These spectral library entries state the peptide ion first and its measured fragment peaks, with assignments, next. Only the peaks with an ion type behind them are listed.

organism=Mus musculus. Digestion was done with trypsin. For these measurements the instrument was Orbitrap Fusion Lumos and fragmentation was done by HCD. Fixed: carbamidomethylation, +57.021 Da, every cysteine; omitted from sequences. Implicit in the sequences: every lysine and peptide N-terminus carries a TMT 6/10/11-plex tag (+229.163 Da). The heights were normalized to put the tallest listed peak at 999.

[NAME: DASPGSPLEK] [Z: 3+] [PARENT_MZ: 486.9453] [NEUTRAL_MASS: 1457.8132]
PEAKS
• 155.082;26 [PG internal]
• 157.097;17 [SP-28 internal]
• 183.149;271 [PL-28 internal]
• 185.092;16 [SP internal]
• 211.144;77 [PL internal]
• 224.103;48 [SPG-18 internal]
• 230.170;210 [intact tag]
• 242.114;34 [SPG internal]
• 243.133;12 [LE internal]
• 340.187;15 [PLE internal]
• 345.197;165 [b1]
• 358.232;74 [y4^2+]
• 359.250;11 [y1-17]
• 376.276;441 [y1]
• 388.240;94 [a2]
• 416.235;289 [b2]
• 475.272;172 [a3]
• 485.256;190 [b3-18]
• 503.267;908 [b3]
• 505.319;999 [y2]
• 582.309;23 [b4-18]
• 600.319;36 [b4]
• 600.393;25 [y3-18]
• 618.403;628 [y3]
• 629.346;62 [a5]
• 639.330;20 [b5-18]
• 657.341;482 [b5]
• 715.455;266 [y4]
• 716.378;327 [a6]
• 726.362;272 [b6-18]
• 744.373;279 [b6]
• 802.486;16 [y5]
• 841.497;12 [y6-18]
• 859.508;18 [y6]
Reliability: near certain, 99%

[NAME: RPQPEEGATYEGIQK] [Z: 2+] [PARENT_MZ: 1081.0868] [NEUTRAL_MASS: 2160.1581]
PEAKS
• 230.170;999 [intact tag]
• 356.145;37 [PEE internal]
• 376.276;548 [y1]
• 386.271;515 [b1]
• 483.324;38 [b2]
• 486.324;46 [y2-18]
• 487.308;106 [y2-17]
• 504.334;469 [y2]
• 583.388;88 [a3]
• 594.356;190 [b3-17]
• 611.382;136 [b3]
• 617.418;98 [y3]
• 674.440;472 [y4]
• 744.370;39 [b11^2+]
• 772.881;66 [b12^2+]
• 803.482;132 [y5]
• 809.483;92 [a5]
• 820.451;54 [b5-17]
• 837.478;197 [b5]
• 938.525;122 [a6]
• 949.494;73 [b6-17]
• 966.526;291 [b6]
• 1023.545;53 [b7]
• 1050.569;65 [y7-17]
• 1067.591;161 [y7]
• 1072.582;393 [parent-17^2+]
• 1077.553;40 [b8-17]
• 1078.555;46 [b8-17 isotope]
• 1138.630;43 [y8]
• 1324.693;90 [y10]
• 1325.697;109 [y10 isotope]
• 1459.737;94 [a11]
• 1487.732;178 [b11]
• 1544.759;82 [b12]
• 1550.787;152 [y12]
• 1629.841;122 [a13]
• 1657.842;52 [b13]
• 1757.897;66 [y14-18]
• 1775.900;78 [y14]
• 1785.895;44 [b14]
Reliability: near certain, 99%